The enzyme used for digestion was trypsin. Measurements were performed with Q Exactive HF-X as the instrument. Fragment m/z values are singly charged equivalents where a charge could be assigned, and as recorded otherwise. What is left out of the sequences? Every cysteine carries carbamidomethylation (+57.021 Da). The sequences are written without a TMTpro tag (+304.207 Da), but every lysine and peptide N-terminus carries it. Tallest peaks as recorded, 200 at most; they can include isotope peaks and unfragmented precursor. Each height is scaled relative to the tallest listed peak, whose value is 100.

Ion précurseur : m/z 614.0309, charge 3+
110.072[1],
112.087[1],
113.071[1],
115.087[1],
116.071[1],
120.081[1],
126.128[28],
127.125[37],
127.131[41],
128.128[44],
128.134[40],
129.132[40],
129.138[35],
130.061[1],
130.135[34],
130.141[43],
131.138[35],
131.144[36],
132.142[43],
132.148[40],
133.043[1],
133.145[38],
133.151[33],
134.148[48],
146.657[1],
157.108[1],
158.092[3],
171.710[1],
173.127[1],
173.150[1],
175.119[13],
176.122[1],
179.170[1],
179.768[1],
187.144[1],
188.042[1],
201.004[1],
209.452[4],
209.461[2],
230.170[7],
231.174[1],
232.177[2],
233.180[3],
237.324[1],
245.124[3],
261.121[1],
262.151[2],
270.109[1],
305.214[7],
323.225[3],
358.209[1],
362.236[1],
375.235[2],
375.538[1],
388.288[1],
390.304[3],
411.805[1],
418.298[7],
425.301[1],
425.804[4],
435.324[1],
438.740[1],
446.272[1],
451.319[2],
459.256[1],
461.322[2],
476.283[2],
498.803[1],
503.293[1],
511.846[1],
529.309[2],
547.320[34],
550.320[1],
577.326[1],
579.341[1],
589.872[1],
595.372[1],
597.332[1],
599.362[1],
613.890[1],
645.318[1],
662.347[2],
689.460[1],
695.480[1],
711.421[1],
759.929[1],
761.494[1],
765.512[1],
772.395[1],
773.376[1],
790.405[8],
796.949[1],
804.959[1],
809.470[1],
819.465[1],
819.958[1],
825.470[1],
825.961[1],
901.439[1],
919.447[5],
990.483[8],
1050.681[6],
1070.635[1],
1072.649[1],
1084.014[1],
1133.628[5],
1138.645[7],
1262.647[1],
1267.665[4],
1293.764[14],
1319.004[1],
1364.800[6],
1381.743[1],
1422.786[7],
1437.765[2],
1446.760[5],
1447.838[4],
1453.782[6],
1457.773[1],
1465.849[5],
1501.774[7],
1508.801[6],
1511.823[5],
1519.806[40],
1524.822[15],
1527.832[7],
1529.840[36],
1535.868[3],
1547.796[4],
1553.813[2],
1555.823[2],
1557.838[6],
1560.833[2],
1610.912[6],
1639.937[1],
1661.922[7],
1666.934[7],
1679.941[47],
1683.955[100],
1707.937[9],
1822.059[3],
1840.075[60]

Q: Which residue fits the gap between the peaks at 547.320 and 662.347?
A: Delta = 115.027; match: aspartate (D) (residue mass 115.027).

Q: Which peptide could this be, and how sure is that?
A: LKAEQDATLSR
Confidence in the match: very high

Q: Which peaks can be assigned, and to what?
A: 1840.075 [prec] | 134.148 [tag reporter] | 128.128 [tag reporter] | 130.141 [tag reporter] | 132.142 [tag reporter] | 127.131 [tag reporter] | 129.132 [tag reporter] | 132.148 [tag reporter] | 128.134 [tag reporter] | 133.145 [tag reporter] | 127.125 [tag reporter] | 131.144 [tag reporter] | 131.138 [tag reporter] | 129.138 [tag reporter] | 130.135 [tag reporter] | 547.320 [y5] | 133.151 [tag reporter] | 126.128 [tag reporter] | 1293.764 [b6] | 175.119 [y1] | 990.483 [y9] | 790.405 [y7] | 418.298 [b1] | 305.214 [whole tag] | 1422.786 [y10] | 1364.800 [b7] | 1050.681 [b4] | 1465.849 [b8] | 919.447 [y8] | 1447.838 [b8-H2O] | 425.804 [b2 2+] | 158.092 [y1-NH3] | 245.124 [y2-NH3] | 390.304 [a1] | 662.347 [y6] | 262.151 [y2] | 461.322 [b3 2+] | 529.309 [y5-H2O] | 375.235 [y3] | 476.283 [y4] | 589.872 [b5 2+] | 112.087 [R-NH3 immonium] | 358.209 [y3-NH3] | 773.376 [y7-NH3] | 645.318 [y6-NH3] | 901.439 [y8-H2O] | 772.395 [y7-H2O] | 459.256 [y4-NH3] | 157.108 [y1-H2O] | 176.122 [y1 13C]

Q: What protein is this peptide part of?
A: Plectin isoform X1 (LOC103048428, A0A9F3QTW4), residues 2098 to 2108.

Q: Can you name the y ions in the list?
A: y1, y2, y3, y4, y5, y6, y7, y8, y9 and y10.

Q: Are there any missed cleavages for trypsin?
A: The missed-cleavage count is 1, with no cut after K2.

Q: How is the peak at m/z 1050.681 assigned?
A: The identity of the m/z 1050.681 peak is b4: the first 4 residues (LKAE), charge 1+.